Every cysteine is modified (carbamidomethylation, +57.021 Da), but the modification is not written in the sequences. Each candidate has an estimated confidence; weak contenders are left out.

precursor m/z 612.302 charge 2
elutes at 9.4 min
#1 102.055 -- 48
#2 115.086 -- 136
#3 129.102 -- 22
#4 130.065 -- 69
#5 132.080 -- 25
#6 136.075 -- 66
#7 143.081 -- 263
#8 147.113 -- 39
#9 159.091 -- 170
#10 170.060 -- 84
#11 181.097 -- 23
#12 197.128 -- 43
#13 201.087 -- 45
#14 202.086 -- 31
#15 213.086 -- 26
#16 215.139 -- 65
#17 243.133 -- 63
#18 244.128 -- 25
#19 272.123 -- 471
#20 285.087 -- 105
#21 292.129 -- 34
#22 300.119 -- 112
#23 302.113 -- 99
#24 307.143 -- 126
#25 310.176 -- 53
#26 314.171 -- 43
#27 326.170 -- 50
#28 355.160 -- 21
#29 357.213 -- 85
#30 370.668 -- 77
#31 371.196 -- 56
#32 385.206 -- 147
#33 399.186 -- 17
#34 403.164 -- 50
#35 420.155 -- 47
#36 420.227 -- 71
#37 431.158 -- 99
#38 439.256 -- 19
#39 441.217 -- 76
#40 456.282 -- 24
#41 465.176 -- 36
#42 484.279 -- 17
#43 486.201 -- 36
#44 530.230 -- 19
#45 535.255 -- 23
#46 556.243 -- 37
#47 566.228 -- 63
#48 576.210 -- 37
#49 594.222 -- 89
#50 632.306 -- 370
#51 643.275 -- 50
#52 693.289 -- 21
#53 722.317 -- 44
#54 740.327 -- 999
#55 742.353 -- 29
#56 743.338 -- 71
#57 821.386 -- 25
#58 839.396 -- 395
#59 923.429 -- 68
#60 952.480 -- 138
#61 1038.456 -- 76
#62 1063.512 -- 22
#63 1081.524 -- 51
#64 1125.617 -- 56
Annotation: 147.113 y1+, 310.176 y2+, 441.217 y3+, 556.243 y4+, 643.275 y5+, 740.327 y6+, 370.668 y6++, 839.396 y7+, 952.480 y8+, 1081.524 y9+, 143.081 b2+, 272.123 b3+, 385.206 b4+, 484.279 b5+, 129.102 y1-H2O+, 722.317 y6-H2O+, 821.386 y7-H2O+, 1063.512 y9-H2O+, 115.086 a2+, 244.128 a3+, 357.213 a4+, 456.282 a5+, 197.128 int VP, 201.087 int AE, 215.139 int EI-CO, 243.133 int EI, 300.119 int PSD, 314.171 int AEI, 399.186 int VPSD, 431.158 int PSDM, 439.256 int EIVP, 594.222 int PSDMY, 102.055 imm(E), 136.075 imm(Y)
Matches: {"AAEIVPSDMYK": "99%"}
Modifications: none; Matched intensity: 66%; Cleavages seen: 9 of 10; Neutral mass: 1222.589 Da

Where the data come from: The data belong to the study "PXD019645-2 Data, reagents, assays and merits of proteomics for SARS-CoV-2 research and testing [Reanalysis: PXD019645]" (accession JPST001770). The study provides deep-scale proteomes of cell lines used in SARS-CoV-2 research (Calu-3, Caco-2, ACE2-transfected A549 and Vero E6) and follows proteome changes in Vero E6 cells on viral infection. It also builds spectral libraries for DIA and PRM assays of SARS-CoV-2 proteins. The protease used was trypsin. The mass spectrometer was Orbitrap Fusion Lumos.